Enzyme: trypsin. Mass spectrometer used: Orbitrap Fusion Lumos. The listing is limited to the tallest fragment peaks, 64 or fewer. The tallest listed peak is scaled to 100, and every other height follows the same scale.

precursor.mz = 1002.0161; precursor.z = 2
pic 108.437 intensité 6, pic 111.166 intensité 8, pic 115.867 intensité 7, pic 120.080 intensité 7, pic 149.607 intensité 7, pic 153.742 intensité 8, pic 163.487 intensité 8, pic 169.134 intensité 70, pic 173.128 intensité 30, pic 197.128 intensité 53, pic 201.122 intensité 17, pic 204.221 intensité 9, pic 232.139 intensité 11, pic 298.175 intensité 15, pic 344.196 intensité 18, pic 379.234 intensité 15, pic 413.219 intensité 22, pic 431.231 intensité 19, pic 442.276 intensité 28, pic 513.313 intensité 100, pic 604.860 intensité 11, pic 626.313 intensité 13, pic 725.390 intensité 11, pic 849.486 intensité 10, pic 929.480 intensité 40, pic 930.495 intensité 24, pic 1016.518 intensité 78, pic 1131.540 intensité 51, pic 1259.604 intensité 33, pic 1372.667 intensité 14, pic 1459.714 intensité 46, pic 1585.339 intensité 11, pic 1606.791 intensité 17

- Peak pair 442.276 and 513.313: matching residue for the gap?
  Delta = 71.037; match: alanine (A) (residue mass 71.037).

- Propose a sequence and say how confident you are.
    SLPVFSIQDSPFGDAPLGR [confident, 99%]

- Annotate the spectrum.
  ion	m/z
imm F	120.08
int PV-CO	169.13
a2	173.13
int PV	197.13
b2	201.12
y2	232.14
b3	298.18
int PVF	344.20
b4-H2O	379.23
int PVFS	431.23
y4	442.28
y5	513.31
y9	929.48
y10	1016.52
y11	1131.54
y12	1259.60
y13	1372.67
y14	1459.71
y15	1606.79

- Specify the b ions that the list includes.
  b2 and b3.

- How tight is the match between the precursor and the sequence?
  Error in ppm: +0.8 (calculated m/z 1002.0153).